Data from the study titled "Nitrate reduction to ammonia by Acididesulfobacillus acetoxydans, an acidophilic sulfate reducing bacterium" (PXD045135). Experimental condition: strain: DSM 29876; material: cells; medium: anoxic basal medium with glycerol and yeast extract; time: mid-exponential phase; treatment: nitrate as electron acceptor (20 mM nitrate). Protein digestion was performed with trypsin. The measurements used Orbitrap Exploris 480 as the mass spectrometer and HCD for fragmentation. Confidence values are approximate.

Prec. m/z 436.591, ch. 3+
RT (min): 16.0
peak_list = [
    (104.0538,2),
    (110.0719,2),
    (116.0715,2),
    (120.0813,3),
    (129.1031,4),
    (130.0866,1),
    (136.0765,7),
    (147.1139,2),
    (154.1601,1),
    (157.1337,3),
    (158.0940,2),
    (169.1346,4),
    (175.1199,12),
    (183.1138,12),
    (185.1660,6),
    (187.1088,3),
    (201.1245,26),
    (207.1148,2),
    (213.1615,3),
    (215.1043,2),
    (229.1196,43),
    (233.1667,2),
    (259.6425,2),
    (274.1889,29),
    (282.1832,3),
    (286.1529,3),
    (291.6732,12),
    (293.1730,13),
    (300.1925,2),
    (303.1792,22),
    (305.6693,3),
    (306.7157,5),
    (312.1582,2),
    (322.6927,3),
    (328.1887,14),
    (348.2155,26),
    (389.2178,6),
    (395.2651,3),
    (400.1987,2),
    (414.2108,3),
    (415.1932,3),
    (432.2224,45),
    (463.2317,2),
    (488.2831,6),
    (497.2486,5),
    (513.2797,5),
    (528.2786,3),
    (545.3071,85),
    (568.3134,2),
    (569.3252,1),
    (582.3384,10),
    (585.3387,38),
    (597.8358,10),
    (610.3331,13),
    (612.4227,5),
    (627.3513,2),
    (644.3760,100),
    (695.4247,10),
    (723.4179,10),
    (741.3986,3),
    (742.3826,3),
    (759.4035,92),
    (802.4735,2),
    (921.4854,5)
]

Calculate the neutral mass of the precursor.
The value is 1306.751 Da, the product of (m/z − 1.00728) and 3.

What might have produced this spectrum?
IGGREPIPVDVR
Confidence: 99%

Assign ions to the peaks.
  158.09 y(1)-NH3
  175.12 y(1)
  274.19 y(2)
  293.17 y(5)++
  305.67 b(6)++
  312.16 int PVD
  389.22 y(3)
  400.20 int GGRE
  488.28 y(4)
  513.28 b(5)
  568.31 y(5)-NH3
  569.33 y(10)++
  582.34 a(6)
  585.34 y(5)
  597.84 y(11)++
  610.33 b(6)
  695.42 a(7)
  723.42 b(7)
Probably mixed in: LDVLEQR, charge 2, m/z 436.75; its peaks: b(2) 229.12, y(2) 303.18, b(3) 328.19, y(3) 432.22, y(4) 545.31, y(5) 644.38, y(6) 759.40